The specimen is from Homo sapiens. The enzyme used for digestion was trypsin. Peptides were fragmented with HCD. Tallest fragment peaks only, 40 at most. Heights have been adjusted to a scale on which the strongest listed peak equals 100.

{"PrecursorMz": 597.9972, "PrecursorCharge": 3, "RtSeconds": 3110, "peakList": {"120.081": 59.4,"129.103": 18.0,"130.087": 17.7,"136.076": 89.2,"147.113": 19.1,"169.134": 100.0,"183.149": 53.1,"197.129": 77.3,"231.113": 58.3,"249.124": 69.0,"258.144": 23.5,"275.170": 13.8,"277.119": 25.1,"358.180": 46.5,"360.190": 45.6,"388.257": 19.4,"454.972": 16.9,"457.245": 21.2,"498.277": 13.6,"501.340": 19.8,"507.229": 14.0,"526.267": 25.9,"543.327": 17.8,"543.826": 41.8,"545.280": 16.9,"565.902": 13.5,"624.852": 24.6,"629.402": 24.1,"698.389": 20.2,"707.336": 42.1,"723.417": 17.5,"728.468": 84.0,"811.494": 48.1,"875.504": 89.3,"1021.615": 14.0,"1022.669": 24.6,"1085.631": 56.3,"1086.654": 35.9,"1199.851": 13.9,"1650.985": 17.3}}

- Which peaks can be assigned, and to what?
  - y1 +K, 147.113
- y2 +Q, 275.170
- y3 +L, 388.257
- y4 +L, 501.340
- y5 +Q, 629.402
- y6 +V, 728.468
- y7 +M[Oxidation], 875.504
- y9 +PI, 1085.631
- y9++, 543.327
- y10++ +Y, 624.852
- b2 +EF, 277.119
- b6, 707.336
- y1-H2O, 129.103
- y1-NH3, 130.087
- y2-NH3, 258.144
- b5-H2O, 526.267
- a2, 249.124
- internal PV-CO, 169.134
- internal PV, 197.129
- internal PIM[Oxidation], 358.180
- internal PVY, 360.190
- internal PVYP, 457.245
- internal PIM[Oxidation]VQL, 698.389
- Imm-F, 120.081
- Imm-Y, 136.076

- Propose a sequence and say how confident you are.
  EFAPVYPIM[Oxidation]VQLLQK - 0.99

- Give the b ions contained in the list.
  b2 and b6.